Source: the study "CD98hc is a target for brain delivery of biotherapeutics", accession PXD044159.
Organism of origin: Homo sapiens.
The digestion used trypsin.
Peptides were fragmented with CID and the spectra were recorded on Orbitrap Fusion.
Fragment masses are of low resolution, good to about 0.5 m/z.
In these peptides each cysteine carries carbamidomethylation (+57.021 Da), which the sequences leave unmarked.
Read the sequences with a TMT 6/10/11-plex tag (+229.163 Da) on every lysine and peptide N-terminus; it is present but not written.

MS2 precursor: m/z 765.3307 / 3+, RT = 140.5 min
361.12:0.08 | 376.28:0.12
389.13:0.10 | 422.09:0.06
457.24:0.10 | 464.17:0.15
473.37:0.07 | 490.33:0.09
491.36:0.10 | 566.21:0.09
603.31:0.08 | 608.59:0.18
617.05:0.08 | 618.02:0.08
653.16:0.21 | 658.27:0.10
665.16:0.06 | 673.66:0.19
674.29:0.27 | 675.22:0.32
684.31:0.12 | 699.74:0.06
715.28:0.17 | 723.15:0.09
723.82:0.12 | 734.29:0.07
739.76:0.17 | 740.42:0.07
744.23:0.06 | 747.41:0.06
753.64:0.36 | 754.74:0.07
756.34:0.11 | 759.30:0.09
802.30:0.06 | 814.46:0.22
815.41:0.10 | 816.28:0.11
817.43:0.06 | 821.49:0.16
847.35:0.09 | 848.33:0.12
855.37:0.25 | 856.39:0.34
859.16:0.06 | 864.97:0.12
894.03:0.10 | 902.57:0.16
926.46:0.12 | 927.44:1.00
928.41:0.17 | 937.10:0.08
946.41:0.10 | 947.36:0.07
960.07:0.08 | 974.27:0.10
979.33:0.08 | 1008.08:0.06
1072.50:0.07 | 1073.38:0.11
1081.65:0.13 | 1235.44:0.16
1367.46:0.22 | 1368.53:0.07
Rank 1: EDGPWIPYQYYSGSCEN
Confidence: 90%
Competing matches: none in contention
Modified residues: only the fixed ones | Precursor mass error: -5.8 ppm | Explained intensity: 46% | Bonds covered: 8 of 16 | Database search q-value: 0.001 | Source protein: Laminin subunit gamma-1 (LAMC1, P11047) | Termini: one end was not made by the enzyme
Assignments: {"y3": 422.09, "y5": 566.21, "y6": 653.16, "b9++": 658.27, "y11-H2O++": 675.22, "b10++": 739.76, "precursor-H2O+++": 759.30, "b5": 814.46, "b5 iso1": 815.41, "y7": 816.28, "y7 iso1": 817.43, "b11++": 821.49, "b12-H2O++": 856.39, "b12++": 864.97, "b6": 927.44, "b6 iso1": 928.41, "b14++": 937.10, "y8": 979.33, "b15-H2O++": 1008.08, "b16-H2O++": 1072.50, "b16++": 1081.65, "y11": 1367.46, "y11 iso1": 1368.53}